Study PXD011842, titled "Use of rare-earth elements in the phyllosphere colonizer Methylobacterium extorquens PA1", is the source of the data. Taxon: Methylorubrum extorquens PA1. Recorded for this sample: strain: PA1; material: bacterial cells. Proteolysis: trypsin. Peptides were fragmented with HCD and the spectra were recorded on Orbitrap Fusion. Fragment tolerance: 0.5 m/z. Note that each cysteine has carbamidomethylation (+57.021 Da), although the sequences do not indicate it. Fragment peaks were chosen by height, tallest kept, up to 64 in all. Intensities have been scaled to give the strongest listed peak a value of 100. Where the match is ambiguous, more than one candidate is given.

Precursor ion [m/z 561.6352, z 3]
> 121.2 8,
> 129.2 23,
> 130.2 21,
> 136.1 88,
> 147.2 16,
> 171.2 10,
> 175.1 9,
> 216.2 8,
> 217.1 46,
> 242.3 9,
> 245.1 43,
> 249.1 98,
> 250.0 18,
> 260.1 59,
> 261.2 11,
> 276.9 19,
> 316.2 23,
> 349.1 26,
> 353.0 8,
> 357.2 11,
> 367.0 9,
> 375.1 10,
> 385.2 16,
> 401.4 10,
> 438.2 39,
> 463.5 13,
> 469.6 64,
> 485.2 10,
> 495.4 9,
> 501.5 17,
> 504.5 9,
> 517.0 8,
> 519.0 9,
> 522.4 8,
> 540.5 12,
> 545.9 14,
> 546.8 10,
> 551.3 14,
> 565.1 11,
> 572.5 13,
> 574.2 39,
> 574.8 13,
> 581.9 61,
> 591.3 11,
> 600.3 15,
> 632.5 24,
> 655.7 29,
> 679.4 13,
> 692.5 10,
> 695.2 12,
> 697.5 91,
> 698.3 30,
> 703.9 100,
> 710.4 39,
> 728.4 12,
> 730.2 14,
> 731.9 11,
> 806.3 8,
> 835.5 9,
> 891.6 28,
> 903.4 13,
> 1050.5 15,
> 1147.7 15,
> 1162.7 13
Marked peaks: 136.1 -> imm Y; 147.2 -> y(1); 242.3 -> y(2)-18; 249.1 -> a(2); 260.1 -> y(2); 357.2 -> y(3)-18 or b(3)-17; 469.6 -> y(13)^3; 581.9 -> y(11)^2; 600.3 -> y(5); 655.7 -> y(12)^2; 679.4 -> b(6); 697.5 -> y(6); 698.3 -> y(6)+i; 703.9 -> y(13)^2; 891.6 -> y(8); 1162.7 -> y(11)
Best hit: IYPFASIGHPPQDLK
Chance of being right: 0.99
Not ruled out: nothing close
Monoisotopic mass: 1681.8828 Da
Share of listed intensity explained: 49%
Cleavages seen: 9 of 14
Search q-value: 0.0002
Source protein: Acyl-[acyl-carrier-protein]--UDP-N-acetylglucosamine O-acyltransferase (lpxA, A0A2N9AIM4)
Position in protein: 59-73
Organism: Methylorubrum extorquens